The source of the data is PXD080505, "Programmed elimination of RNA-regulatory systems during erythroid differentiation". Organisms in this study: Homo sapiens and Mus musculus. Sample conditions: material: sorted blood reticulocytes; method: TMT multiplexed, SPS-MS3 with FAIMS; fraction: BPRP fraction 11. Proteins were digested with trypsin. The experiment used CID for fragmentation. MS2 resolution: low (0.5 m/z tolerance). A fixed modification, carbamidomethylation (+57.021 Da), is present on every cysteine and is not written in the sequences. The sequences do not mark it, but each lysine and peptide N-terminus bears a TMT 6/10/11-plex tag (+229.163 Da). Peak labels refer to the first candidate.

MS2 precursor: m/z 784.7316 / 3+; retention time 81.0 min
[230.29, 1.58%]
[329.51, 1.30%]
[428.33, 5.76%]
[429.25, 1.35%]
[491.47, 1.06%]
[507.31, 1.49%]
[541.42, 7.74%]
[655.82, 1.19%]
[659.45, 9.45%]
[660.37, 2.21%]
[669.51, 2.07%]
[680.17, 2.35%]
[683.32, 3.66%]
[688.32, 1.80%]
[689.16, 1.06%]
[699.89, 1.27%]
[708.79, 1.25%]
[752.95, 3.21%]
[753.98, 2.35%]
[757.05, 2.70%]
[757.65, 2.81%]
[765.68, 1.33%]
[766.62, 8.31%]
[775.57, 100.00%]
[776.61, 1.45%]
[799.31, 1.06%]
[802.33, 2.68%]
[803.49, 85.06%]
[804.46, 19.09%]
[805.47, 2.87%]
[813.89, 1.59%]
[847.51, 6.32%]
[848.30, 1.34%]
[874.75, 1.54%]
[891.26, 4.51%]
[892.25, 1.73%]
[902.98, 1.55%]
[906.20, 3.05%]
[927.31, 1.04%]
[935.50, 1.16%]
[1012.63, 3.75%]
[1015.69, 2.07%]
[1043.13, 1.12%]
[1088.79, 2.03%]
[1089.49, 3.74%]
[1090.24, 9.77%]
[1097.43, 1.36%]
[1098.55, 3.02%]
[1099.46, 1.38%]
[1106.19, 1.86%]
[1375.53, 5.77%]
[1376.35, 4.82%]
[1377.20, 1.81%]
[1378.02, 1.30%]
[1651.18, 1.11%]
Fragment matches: y6 at 659.45; y12^2+ at 683.32; y14^2+ +PS at 775.57; y18^2+ at 1012.63; b2 +VV at 428.33; b3 +I at 541.42; b5 +FD at 803.49; b13^2+ at 847.51; b18^2+ at 1089.49; y14-H2O^2+ at 766.62; b2 iso1 at 429.25; y6 iso1 at 660.37; b5 iso1 at 804.46
Leading candidate: VVIFDPSWNPATDAQAVDR + a sodium ion in place of a proton (+21.982 Da) (site open) (prob. 0.40) / other (prob. 0.60)